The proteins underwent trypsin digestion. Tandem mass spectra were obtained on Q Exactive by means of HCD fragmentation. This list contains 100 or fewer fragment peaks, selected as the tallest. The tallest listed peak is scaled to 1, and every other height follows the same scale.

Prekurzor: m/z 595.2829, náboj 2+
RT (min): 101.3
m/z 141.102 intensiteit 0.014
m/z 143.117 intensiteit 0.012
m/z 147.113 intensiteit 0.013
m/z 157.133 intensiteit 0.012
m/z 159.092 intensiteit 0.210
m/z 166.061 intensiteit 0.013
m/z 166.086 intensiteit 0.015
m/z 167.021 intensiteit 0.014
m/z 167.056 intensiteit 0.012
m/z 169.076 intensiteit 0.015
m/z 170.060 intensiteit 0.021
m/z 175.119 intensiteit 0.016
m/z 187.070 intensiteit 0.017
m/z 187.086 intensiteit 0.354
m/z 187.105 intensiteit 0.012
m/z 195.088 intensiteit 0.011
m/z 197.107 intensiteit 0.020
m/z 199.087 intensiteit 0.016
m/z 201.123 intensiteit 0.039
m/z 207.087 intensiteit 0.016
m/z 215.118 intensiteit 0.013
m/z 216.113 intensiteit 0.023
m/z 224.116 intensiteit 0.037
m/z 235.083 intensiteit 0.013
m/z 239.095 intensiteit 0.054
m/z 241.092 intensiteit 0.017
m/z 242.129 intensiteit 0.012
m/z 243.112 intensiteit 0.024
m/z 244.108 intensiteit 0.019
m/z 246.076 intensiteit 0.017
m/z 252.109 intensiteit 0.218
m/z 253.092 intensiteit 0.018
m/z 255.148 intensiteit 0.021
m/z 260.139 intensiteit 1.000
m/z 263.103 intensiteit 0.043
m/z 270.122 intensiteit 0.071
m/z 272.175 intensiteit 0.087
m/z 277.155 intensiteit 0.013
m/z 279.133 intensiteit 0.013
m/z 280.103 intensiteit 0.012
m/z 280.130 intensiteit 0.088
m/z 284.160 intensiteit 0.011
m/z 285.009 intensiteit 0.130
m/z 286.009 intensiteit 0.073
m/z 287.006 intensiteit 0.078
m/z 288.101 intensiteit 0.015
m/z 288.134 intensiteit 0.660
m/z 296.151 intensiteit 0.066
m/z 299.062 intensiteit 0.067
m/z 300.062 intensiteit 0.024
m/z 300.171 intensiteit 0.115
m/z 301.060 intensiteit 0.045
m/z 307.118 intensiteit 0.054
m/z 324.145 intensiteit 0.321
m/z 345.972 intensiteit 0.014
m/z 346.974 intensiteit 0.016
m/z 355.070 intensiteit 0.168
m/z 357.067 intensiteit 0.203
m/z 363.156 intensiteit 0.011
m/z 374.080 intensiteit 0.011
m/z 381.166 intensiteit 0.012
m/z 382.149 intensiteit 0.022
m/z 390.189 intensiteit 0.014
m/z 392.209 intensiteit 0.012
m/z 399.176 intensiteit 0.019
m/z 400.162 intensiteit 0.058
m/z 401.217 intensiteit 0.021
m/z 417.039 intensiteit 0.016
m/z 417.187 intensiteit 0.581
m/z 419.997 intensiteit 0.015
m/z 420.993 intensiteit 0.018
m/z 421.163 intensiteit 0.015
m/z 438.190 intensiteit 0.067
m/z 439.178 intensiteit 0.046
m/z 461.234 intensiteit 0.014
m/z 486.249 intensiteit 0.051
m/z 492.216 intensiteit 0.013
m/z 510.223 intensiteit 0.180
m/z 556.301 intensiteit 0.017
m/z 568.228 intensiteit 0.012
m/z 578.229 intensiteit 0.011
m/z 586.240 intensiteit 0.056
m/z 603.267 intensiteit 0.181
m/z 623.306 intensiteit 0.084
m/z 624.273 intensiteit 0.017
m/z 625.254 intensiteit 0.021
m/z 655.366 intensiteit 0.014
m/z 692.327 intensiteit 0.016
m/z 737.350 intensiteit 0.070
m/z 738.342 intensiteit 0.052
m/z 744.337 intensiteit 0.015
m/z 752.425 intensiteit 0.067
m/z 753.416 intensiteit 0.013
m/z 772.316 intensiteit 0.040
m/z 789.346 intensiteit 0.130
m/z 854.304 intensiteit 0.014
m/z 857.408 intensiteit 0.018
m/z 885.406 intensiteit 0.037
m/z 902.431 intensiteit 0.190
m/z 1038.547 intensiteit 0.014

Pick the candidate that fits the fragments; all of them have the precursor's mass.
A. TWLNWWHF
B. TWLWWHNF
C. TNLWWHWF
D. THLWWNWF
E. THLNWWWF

B
A count of matched b and y ions gives 5 for A, 8 for B, 1 for C, 1 for D and 1 for E.

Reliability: very high, 99%
Peak annotations: 166.086 -> y1, 280.130 -> y2, 417.187 -> y3, 603.267 -> y4, 789.346 -> y5, 902.431 -> y6, 288.134 -> b2, 401.217 -> b3, 263.103 -> y2-NH3, 399.176 -> y3-H2O, 400.162 -> y3-NH3, 586.240 -> y4-NH3, 772.316 -> y5-NH3, 885.406 -> y6-NH3, 270.122 -> b2-H2O, 260.139 -> a2, 224.116 -> internal-HN-CO, 252.109 -> internal-HN, 272.175 -> internal-WL-CO, 296.151 -> internal-WH-CO, 300.171 -> internal-WL, 324.145 -> internal-WH, 438.190 -> internal-WHN, 486.249 -> internal-WLW, 510.223 -> internal-WWH, 623.306 -> internal-LWWH, 159.092 -> imm(W)